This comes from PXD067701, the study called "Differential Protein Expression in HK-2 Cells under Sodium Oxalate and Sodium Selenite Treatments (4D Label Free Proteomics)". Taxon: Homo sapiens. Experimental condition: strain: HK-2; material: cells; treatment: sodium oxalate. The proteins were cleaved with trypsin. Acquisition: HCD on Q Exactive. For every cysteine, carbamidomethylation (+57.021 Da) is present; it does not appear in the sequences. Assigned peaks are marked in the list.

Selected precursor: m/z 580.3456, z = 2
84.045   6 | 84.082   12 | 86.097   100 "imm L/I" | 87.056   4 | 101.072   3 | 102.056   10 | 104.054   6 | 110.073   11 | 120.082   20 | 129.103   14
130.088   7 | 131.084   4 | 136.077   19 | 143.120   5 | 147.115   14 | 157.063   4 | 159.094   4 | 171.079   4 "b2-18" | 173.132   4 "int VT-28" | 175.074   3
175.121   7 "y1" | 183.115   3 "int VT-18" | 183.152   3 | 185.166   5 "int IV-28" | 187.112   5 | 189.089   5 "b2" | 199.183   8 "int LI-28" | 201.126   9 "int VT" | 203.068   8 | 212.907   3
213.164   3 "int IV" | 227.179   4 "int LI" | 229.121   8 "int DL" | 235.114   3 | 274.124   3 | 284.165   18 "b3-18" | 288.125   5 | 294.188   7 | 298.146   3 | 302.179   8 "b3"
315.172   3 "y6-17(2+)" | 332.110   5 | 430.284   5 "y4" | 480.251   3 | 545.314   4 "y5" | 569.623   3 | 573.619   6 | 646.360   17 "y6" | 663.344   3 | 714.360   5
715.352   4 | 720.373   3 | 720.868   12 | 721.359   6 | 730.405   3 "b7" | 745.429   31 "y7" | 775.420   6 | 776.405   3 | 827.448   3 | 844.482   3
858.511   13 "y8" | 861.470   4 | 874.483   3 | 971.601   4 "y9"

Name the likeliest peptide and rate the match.
STLIVTDLAAR 0.99

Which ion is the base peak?
The peak at m/z 86.097 belongs to imm L/I, i.e. the immonium ion of leucine or isoleucine.

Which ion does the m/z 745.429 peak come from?
Peak m/z 745.429 -> y7: the last 7 residues (VTDLAAR), charge 1+.

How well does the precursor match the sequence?
The calculated m/z is 580.3377, so the error is +13.6 ppm.

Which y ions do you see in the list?
y1, y4, y5, y6, y7, y8 and y9.